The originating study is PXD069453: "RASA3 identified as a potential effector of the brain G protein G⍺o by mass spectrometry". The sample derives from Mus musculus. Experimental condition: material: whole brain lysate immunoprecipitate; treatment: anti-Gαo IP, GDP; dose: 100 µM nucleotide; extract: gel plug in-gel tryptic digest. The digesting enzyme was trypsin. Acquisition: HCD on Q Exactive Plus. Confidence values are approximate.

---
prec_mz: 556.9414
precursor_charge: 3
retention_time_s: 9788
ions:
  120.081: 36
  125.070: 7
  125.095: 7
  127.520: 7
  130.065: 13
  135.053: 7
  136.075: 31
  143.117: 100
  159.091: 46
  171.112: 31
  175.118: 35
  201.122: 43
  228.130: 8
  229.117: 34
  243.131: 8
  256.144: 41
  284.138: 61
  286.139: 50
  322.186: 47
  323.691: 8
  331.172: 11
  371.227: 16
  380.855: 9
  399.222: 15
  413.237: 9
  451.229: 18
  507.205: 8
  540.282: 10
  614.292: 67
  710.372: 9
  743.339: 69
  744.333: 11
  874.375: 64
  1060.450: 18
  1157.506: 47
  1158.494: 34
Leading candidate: AVDLIPWMEYEFR
Confidence: secure
Calculated mass: 1667.8018 Da | Share of listed intensity explained: 84% | Cleavages seen: 11 of 12 | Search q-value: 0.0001 | Protein: Contactin-1 (Cntn1, P12960) | Species: Mus musculus | Neutral mass: 1667.802 Da | Order not shown by the fragments: A1-V2
Ions assigned:
F immonium	120.081
Y immonium	136.075
a2+	143.117
W immonium	159.091
b2+	171.112
y1+	175.118
int. DL-CO	201.122
int. DL	229.117
int. PW-CO	256.144
int. PW	284.138
b3+	286.139
y2+	322.186
a4+	371.227
b4+	399.222
y3+	451.229
y4+	614.292
y5+	743.339
y6+	874.375
y7+	1060.450
y8+	1157.506